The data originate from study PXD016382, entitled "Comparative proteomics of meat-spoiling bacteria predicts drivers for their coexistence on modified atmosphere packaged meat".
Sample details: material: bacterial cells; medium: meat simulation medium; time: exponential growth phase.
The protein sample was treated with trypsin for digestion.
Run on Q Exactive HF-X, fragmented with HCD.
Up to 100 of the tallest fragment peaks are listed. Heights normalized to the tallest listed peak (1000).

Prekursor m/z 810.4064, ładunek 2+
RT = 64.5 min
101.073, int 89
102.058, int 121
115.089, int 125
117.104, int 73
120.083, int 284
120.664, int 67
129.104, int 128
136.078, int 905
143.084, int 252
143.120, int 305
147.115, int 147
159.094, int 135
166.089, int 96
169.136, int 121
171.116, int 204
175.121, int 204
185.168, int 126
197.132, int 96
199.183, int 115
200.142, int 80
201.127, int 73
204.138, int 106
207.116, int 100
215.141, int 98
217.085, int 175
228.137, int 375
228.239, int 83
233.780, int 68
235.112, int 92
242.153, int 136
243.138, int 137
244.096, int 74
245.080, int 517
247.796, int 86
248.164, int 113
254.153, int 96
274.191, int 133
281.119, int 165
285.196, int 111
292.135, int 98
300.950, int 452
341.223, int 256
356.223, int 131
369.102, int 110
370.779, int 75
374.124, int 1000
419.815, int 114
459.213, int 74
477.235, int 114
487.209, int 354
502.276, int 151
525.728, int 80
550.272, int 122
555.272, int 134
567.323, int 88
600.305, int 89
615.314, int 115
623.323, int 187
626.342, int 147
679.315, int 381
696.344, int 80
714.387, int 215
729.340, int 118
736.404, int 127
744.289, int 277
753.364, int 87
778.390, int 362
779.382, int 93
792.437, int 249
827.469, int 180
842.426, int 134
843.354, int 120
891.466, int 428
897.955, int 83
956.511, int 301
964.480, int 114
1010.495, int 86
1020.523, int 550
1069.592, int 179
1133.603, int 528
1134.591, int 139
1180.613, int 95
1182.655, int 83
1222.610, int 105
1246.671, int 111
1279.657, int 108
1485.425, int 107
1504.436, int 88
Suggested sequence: DEELLELVEM[Oxidation]EVR [0.70]; alternatively DEELIELVEM[Oxidation]EVR [0.30]
Observed mass: 1618.798 Da
Matched peaks, taking the likeliest candidate: 102.06 imm E | 175.12 y1 | 217.09 a2 | 245.08 b2 | 274.19 y2 | 356.22 ELL internal | 374.12 b3 | 459.21 a4 | 487.21 b4 | 550.27 y4 | 615.31 y5-CH4SO | 679.32 y5 | 714.39 y6-CH4SO | 729.34 b6 | 778.39 y6 | 827.47 y7-CH4SO | 842.43 b7 | 891.47 y7 | 956.51 y8-CH4SO | 1020.52 y8 | 1133.60 y9